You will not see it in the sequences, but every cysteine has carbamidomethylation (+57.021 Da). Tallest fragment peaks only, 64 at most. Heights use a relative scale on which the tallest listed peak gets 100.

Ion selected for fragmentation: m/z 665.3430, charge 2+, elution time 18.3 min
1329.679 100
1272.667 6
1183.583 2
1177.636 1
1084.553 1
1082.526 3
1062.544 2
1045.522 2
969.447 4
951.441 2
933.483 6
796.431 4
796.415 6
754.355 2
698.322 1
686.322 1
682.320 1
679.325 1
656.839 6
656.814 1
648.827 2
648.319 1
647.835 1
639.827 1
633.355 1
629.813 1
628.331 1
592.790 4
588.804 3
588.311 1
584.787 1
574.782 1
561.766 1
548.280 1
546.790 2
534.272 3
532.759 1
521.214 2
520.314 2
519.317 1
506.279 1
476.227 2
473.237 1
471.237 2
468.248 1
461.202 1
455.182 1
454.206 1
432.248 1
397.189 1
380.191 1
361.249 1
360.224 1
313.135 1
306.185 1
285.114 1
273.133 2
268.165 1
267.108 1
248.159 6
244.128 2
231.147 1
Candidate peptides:
#1 GPLEHYNGTITK	99%
Mods: none; Theoretical neutral mass: 1328.6725 Da; Error: -0.8 ppm; Intensity explained: 72%; Backbone bonds with an ion: 10 of 11; Source protein: DUF992 domain-containing protein (BruAb1_0727, Q57E32); Protein positions: 77-88; Protein's organism: Brucella abortus; Residues whose order the peaks leave open: G8-T9
Annotation:
248.159,y2
268.165,b3
361.249,y3
397.189,b7-H2O++
476.227,b9-H2O++
519.317,y5
532.759,b10-H2O++
534.272,b5
588.311,y10++
628.331,y11-NH3++
633.355,y6
656.839,precursor-NH3++
679.325,b6-H2O
754.355,int. PLEHYN
796.415,y7
933.483,y8
951.441,b9-H2O
969.447,b9
1082.526,b10
1183.583,b11
1272.667,y11
1329.679,precursor

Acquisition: Species of origin: Brucella abortus. The study characterises Mpc, a lipid transport complex with homology to the Mla and Pqi systems, in Brucella abortus, looking at its roles in envelope stress tolerance, macrophage survival and outer membrane vesicle lipid composition. This proteomics dataset is a Strep-tag pull-down of MpcA from a strain carrying chromosomal MpcA-StrepTag, used to identify its interaction partners. Conditions of this sample: material: cell lysate; extract: Strep-tag affinity pull-down of MpcA (MagStrep XT beads). For digestion, trypsin was used. Spectrometer: timsTOF Pro.